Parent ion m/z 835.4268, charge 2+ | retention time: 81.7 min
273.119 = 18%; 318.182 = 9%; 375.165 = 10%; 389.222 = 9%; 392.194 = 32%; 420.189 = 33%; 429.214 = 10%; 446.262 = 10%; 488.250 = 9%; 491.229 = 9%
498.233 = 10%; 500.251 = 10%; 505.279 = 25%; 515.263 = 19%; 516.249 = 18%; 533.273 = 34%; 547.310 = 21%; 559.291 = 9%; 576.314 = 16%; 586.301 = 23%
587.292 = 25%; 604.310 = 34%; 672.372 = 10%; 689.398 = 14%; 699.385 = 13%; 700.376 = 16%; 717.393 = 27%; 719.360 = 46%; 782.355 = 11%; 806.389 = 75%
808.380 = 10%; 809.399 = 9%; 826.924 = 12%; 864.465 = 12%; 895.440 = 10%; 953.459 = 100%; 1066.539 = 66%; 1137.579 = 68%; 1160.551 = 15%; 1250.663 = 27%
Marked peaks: [(446.262, "y4"), (547.310, "y5"), (719.360, "y7"), (806.389, "y8"), (953.459, "y9"), (1066.539, "y10"), (1137.579, "y11"), (1250.663, "y12"), (273.119, "b3"), (420.189, "b4"), (533.273, "b5"), (604.310, "b6"), (717.393, "b7"), (864.465, "b8"), (515.263, "b5-H2O"), (516.249, "b5-NH3"), (586.301, "b6-H2O"), (699.385, "b7-H2O"), (392.194, "a4"), (505.279, "a5"), (576.314, "a6"), (689.398, "a7"), (318.182, "int. GFL"), (389.222, "int. GFLA")]
Potential peptides: {"SQGFLALFSGDTGEIK": "98%"}
PTMs: none
Precursor error: +1.9 ppm
Share of listed intensity explained: 80%
Backbone bonds with an ion: 9 of 15

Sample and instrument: Species sampled: Adineta vaga. Sample conditions: material: whole animal soluble protein extract. Proteolysis was carried out with trypsin. Instrument: timsTOF Pro.